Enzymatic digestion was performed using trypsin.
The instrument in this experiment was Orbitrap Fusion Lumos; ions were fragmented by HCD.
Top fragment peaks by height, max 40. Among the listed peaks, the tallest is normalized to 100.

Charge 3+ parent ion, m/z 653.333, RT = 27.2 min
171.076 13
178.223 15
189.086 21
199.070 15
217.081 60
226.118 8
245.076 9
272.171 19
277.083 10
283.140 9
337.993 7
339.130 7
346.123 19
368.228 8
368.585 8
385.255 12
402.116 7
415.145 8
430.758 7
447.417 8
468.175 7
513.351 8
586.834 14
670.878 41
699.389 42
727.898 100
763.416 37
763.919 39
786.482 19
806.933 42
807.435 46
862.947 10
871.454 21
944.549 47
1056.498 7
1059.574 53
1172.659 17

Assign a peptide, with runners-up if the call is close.
TDESAGGPALDGTATTKLPR
Confidence: 99%
Alternative assignments: none close

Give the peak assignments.
| m/z | ion |
|---|---|
| 189.086 | a2 |
| 199.070 | b2-H2O |
| 217.081 | b2 |
| 226.118 | internal GPA |
| 245.076 | internal DE |
| 272.171 | y2 |
| 283.140 | internal AGGP |
| 346.123 | b3 |
| 368.228 | y3-NH3 |
| 385.255 | y3 |
| 415.145 | b4-H2O |
| 513.351 | y4 |
| 586.834 | y11++ |
| 670.878 | y13++ |
| 699.389 | y14++ |
| 727.898 | y15++ |
| 763.416 | y16++ |
| 763.919 | y16++ M+1 |
| 786.482 | y7 |
| 806.933 | y17++ |
| 807.435 | y17++ M+1 |
| 862.947 | y18-NH3++ |
| 871.454 | y18++ |
| 944.549 | y9 |
| 1059.574 | y10 |
| 1172.659 | y11 |

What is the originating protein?
Integral membrane protein MviN, putative (MSMEG_6929, A0R7I5), residues 639 to 658.

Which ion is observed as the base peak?
That peak, m/z 727.898, is y15++: the last 15 residues (GGPALDGTATTKLPR), charge 2+.